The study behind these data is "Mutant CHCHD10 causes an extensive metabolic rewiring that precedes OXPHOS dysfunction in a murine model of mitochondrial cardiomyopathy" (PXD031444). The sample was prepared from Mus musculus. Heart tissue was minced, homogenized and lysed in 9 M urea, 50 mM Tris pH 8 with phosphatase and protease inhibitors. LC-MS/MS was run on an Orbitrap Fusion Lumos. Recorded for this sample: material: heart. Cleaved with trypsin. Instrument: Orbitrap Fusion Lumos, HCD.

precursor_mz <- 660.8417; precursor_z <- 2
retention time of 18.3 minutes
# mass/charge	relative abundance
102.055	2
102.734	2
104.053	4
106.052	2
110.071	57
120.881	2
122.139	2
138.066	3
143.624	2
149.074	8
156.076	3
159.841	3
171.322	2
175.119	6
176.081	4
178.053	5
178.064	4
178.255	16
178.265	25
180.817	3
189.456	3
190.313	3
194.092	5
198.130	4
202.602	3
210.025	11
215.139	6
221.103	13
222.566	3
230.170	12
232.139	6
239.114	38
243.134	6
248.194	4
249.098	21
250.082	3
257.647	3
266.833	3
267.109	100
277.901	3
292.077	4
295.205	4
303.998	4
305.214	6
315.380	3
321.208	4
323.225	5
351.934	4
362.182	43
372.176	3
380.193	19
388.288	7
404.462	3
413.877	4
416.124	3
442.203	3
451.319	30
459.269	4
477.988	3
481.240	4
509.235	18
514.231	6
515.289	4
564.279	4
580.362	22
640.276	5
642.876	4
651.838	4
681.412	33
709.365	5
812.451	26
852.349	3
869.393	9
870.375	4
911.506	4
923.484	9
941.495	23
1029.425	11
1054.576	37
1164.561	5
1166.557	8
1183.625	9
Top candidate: HEIEMTEK[TMTpro] [firm]
Modifications: a TMTpro tag on K8
Matched intensity: 65%
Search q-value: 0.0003
From protein: Laminin subunit alpha-2 (Lama2, Q60675)
Location: 1298-1305
Protein's organism: Mus musculus
Observed mass: 1319.669 Da
Order taken from the database: none
Assignments: 451.319 [y1], 580.362 [y2], 681.412 [y3], 812.451 [y4], 941.495 [y5], 1054.576 [y6], 1183.625 [y7], 267.109 [b2], 380.193 [b3], 509.235 [b4], 640.276 [b5], 923.484 [y5-H2O], 249.098 [b2-H2O], 362.182 [b3-H2O], 852.349 [b7-H2O], 239.114 [a2], 481.240 [a4], 651.838 [precursor-H2O++], 215.139 [internal-EI-CO], 243.134 [internal-EI], 372.176 [internal-EIE], 102.055 [imm E], 104.053 [imm M], 110.071 [imm H], 305.214 [tag ion]